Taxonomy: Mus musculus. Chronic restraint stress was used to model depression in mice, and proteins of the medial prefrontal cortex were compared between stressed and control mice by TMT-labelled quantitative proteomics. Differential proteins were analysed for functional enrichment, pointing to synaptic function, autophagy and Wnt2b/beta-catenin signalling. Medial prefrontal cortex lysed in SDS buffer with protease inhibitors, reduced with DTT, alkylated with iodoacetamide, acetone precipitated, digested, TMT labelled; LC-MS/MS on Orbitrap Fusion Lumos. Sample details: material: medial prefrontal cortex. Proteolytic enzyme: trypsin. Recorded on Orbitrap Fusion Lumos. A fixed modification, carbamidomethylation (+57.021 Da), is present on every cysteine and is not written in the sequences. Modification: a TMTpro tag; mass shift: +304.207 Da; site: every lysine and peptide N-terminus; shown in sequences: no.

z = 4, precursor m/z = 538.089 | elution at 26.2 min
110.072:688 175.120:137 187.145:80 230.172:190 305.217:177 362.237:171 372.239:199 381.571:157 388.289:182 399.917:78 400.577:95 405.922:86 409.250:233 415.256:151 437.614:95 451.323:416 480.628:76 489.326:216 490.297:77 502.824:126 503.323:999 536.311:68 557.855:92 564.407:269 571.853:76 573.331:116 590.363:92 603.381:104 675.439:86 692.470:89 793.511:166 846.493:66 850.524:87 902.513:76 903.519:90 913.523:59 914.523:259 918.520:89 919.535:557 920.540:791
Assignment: GPNKHTLTQIK [almost certain]
Mods: only the fixed ones; Theoretical neutral mass: 2148.3201 Da; Bonds covered: 9 of 10; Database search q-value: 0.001; Source protein: T-complex protein 1 subunit zeta (Cct6a, P80317); Species: Mus musculus
What each peak is:
503.323	b4^2
110.072	imm(H)
451.323	y1
564.407	y2
305.217	intact tag
362.237	b1
793.511	y4
381.571	b5^3
415.256	b6^3
573.331	b3
692.470	y3
675.439	y3-17
571.853	b5^2